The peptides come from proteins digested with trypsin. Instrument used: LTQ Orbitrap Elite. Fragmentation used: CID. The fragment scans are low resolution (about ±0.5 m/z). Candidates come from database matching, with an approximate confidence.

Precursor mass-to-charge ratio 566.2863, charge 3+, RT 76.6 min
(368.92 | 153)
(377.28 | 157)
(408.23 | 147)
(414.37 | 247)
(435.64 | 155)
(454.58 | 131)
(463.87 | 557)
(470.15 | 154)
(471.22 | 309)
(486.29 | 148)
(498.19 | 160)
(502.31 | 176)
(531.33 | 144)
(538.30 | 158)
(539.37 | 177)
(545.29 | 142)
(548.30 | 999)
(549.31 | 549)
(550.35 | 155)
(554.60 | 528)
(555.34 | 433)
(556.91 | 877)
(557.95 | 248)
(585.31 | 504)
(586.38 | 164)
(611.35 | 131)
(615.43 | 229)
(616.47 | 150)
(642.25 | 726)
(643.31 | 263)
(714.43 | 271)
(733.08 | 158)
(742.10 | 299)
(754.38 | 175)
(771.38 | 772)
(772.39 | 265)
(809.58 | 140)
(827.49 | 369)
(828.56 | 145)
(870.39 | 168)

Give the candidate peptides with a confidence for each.
VDSIAVELVESFM(+15.99)NK (almost certain)

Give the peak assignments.
y3 at 408.23, b8²⁺ at 414.37, y7²⁺ at 435.64, b9²⁺ at 463.87, b5 at 486.29, y4-NH3 at 538.30, y4 at 555.34, y9²⁺ at 556.91, b6 at 585.31, b6 M+1 at 586.38, y5 at 642.25, y5 M+1 at 643.31, b7 at 714.43, y13²⁺ at 742.10, y6-NH3 at 754.38, y6 at 771.38, y6 M+1 at 772.39, b8 at 827.49, b8 M+1 at 828.56, y7 at 870.39